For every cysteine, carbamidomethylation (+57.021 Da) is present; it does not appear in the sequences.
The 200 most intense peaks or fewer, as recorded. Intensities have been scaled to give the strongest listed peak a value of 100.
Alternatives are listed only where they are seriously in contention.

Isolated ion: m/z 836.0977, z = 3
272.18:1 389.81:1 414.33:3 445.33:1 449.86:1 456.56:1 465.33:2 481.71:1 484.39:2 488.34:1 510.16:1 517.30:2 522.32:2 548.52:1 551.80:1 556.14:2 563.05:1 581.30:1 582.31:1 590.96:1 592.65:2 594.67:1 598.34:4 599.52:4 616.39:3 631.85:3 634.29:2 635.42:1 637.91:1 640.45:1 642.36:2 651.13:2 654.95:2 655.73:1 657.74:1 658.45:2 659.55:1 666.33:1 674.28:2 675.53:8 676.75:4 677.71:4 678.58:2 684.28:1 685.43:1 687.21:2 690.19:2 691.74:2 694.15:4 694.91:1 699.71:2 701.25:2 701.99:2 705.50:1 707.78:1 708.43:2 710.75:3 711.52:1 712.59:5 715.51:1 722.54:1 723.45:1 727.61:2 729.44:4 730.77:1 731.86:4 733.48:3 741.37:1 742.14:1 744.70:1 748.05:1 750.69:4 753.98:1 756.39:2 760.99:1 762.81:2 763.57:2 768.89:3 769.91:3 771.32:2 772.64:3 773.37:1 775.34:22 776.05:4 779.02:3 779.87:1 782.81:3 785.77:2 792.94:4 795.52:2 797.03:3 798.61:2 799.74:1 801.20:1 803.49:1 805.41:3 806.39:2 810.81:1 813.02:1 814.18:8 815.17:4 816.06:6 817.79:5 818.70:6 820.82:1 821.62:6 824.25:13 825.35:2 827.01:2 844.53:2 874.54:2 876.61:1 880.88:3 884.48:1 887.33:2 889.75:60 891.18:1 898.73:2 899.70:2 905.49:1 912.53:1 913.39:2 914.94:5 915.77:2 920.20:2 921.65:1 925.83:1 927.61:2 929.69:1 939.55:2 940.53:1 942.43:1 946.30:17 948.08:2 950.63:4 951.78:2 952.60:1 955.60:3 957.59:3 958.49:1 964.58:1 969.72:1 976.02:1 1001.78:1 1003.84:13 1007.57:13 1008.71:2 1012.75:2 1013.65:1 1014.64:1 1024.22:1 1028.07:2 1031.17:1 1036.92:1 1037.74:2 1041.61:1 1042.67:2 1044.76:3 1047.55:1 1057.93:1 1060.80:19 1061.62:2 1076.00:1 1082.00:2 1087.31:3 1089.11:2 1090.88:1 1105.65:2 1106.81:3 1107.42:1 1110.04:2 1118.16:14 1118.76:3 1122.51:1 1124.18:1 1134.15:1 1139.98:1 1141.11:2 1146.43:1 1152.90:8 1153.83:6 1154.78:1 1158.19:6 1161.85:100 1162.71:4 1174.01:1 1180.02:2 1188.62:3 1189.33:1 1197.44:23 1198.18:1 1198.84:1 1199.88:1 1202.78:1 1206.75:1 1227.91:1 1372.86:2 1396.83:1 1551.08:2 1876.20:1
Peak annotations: 950.63 = y8, 1007.57 = y9 +G, 631.85 = y11^2 +RV, 675.53 = y12^2 +S, 731.86 = y13^2 +I, 775.34 = y14^2 +S, 889.75 = y16^2 +LD, 946.30 = y17^2 +I, 1003.84 = y18^2 +D, 1060.80 = y19^2 +N, 1118.16 = y20^2 +D, 1161.85 = y21^2 +S, 1197.44 = y22^2 +A, 616.39 = b6, 729.44 = b7 +I, 957.59 = b9 +LD, 750.69 = b14^2, 779.02 = b15^2 +G, 598.34 = b6-18, 939.55 = b9-18, 824.25 = y15-18^2 or b8-18, 940.53 = b9-18+i, 951.78 = y8+i, 958.49 = b9+i, 1008.71 = y9+i
Top candidate: IASDNDILDSISRVGLENFNSVK
Match probability: 0.99
Chemical formula: C107H176N30O39; Calculated monoisotopic mass: 2505.2711 Da; Precursor mass error: +0.1 ppm; Bonds covered: 13 of 22; Protein: Uncharacterized ABC transporter ATP-binding protein YybJ (yybJ, P37494); Species: Bacillus subtilis; Neutral mass: 2505.271 Da; Stretches of unproven order: L8-D9, R13-V14, L16-K23

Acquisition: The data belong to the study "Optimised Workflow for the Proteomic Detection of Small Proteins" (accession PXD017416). Organism of origin: Bacillus subtilis subsp. subtilis str. 168. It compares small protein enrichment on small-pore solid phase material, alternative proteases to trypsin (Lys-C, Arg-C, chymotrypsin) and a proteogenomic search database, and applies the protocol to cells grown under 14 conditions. The sample was digested using trypsin. The method of fragmentation was CID. Fragment m/z values are accurate only to about 0.5.